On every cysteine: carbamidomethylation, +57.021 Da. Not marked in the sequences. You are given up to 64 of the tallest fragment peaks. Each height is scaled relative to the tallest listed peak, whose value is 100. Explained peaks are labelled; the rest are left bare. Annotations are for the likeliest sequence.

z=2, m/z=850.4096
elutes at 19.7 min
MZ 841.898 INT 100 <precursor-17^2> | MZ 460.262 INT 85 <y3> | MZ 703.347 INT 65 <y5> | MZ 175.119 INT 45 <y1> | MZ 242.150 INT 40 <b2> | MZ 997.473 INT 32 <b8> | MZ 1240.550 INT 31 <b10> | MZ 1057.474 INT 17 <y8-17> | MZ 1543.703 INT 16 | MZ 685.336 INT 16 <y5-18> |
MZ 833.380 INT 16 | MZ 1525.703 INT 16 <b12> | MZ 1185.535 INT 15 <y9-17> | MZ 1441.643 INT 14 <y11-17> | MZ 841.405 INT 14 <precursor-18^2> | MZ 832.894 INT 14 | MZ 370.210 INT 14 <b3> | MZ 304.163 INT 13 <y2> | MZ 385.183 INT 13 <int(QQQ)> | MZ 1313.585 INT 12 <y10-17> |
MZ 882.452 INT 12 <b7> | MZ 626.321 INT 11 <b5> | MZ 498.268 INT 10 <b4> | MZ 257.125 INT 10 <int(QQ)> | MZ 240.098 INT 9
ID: LQQQQQQDQDRER
Estimated confidence: 99%
Modified residues: none
Monoisotopic mass: 1698.8034 Da
Explained intensity: 91%
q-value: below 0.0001
Protein: IP13321p (Dmel\CG15784, Q9W4C1)
Location: 7-19
Protein's organism: Drosophila melanogaster
Stretches of unproven order: L1-Q2, Q9-D10

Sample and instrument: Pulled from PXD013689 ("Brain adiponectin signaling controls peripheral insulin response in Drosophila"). organism=Drosophila melanogaster. Conditions of this sample: material: whole larvae lysate; extract: anti-Myc immunoprecipitation. Peptides were generated by digestion with trypsin. Spectra were acquired on Q Exactive.